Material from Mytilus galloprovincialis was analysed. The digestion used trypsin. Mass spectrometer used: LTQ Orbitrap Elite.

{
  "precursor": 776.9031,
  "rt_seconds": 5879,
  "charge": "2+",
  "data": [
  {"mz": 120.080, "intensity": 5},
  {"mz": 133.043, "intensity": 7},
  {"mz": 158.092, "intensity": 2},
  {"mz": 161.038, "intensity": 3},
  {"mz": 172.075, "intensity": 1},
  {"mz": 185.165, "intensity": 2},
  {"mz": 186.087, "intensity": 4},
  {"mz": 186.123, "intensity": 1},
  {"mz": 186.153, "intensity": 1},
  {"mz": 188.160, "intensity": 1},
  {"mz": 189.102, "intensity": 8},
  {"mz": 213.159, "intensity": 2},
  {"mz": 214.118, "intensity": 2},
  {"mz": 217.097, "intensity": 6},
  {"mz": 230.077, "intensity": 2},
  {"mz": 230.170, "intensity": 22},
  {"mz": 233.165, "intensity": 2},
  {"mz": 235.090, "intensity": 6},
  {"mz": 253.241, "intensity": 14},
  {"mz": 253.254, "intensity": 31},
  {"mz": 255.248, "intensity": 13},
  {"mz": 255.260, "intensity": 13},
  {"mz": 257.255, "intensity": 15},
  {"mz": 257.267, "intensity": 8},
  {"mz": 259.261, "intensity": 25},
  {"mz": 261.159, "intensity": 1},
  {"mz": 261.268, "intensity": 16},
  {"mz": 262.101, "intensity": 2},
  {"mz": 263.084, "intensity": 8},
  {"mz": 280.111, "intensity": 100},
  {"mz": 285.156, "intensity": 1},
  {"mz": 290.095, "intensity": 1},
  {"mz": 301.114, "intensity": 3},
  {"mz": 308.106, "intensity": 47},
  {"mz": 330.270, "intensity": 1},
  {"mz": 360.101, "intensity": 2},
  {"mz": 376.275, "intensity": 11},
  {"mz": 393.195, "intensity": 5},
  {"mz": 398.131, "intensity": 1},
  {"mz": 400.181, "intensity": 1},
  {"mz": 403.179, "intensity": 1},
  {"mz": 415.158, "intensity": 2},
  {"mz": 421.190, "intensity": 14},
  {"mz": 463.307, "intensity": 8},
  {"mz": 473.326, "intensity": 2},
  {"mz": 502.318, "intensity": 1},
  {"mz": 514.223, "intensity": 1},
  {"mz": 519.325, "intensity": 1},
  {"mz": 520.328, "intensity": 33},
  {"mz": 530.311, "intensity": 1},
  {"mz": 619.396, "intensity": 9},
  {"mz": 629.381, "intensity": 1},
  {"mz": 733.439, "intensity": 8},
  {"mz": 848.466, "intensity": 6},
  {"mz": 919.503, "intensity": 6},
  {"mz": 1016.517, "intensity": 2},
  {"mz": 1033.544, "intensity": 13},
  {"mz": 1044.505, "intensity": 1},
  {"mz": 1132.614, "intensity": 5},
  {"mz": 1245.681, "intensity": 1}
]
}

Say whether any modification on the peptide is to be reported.
Yes. Present: carbamidomethylation on C1 and a TMT 6/10/11-plex tag on K12.

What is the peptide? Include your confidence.
C[Carbamidomethyl]FIVNADNVGSK[TMT6plex]
Assignment confidence: near certain, 99%

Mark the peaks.
120.080 (imm(F)) | 133.043 (a1) | 158.092 (internal-NA-CO) | 185.165 (internal-IV-CO) | 186.087 (internal-NA) | 186.123 (internal-VN-CO) | 213.159 (internal-IV) | 214.118 (internal-VN) | 230.077 (internal-DN) | 230.170 (whole tag) | 233.165 (internal-FI-CO) | 261.159 (internal-FI) | 280.111 (a2) | 285.156 (internal-VNA) | 290.095 (b2-H2O) | 301.114 (internal-NAD) | 308.106 (b2) | 376.275 (y1) | 393.195 (a3) | 400.181 (internal-VNAD) | 403.179 (b3-H2O) | 415.158 (internal-NADN) | 421.190 (b3) | 463.307 (y2) | 502.318 (y3-H2O) | 520.328 (y3) | 619.396 (y4) | 733.439 (y5) | 848.466 (y6) | 919.503 (y7) | 1016.517 (y8-NH3) | 1033.544 (y8) | 1132.614 (y9)

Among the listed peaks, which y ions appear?
y1, y2, y3, y4, y5, y6, y7, y8 and y9.

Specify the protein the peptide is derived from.
60S acidic ribosomal protein P0 (p0, B6ZCB2), residues 27 to 38 (shared; other genes: 1).

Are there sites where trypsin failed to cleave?
No missed cleavages.

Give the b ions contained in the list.
b2 and b3.